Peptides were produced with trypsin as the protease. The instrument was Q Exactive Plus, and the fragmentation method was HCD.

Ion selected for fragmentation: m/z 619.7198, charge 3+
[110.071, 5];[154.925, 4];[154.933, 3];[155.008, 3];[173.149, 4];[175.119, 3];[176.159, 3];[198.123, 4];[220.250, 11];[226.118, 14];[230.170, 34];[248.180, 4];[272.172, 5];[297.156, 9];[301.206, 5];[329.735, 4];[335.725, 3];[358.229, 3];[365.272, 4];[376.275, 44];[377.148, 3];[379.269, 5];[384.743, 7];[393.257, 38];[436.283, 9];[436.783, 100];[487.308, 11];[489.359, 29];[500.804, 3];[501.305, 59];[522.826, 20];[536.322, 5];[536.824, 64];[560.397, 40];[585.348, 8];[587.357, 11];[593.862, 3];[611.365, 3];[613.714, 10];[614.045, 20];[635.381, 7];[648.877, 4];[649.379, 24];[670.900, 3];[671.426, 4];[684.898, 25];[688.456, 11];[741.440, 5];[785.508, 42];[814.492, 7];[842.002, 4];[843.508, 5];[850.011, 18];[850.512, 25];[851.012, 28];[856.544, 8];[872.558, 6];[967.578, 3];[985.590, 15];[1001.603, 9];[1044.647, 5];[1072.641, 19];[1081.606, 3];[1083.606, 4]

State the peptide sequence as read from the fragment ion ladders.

For the precursor at m/z 619.7198 in charge state 3+, the neutral mass is 1856.138 Da.

y ions read from the C-terminal end; the starting point is water plus a proton (19.018):
y1 376.275: +357.257 = K(+229.16)
y2 489.359: +113.084 = L/I
y3 560.397: +71.038 = A
y4 688.456: +128.059 = Q
y5 785.508: +97.052 = P
y6 856.544: +71.036 = A
y7 985.590: +129.046 = E
MH+ exceeds the last y ion by 871.55, corresponding to a gap that this step does not resolve

Start at 1.007 (a proton) and follow the b series from the N-terminus:
b1 301.206: +300.199 = A with the terminal +229.16
b 872.558: +571.352 = a gap that this step does not resolve
b 1001.603: +129.045 = E
b 1072.641: +71.038 = A

What the steps support is [TMT6plex]-A<571.352>EAPQALK[TMT6plex]; they leave the rest open. Read L as L or I.

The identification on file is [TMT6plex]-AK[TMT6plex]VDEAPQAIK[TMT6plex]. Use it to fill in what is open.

K[TMT6plex]VD accounts for the 571.352 gap (calc. 571.353).
The peptide's calculated mass is 1856.134 Da.

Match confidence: 0.99
What each peak is: int. PQ-CO 198.12, int. PQ 226.12, tag ion 230.17, int. APQ 297.16, b1 301.21, b2^2 329.74, y1 376.28, b3^2 379.27, y5-NH3^2 384.74, y5^2 393.26, b4^2 436.78, y2 489.36, b5^2 501.31, b6^2 536.82, y3 560.40, b7^2 585.35, precursor-H2O^3 613.71, precursor-NH3^3 614.05, b8^2 649.38, y4-NH3 671.43, b9^2 684.90, y4 688.46, b10^2 741.44, y5 785.51, y6 856.54, b4 872.56, y7-H2O 967.58, y7 985.59, b5 1001.60, a6 1044.65, b6 1072.64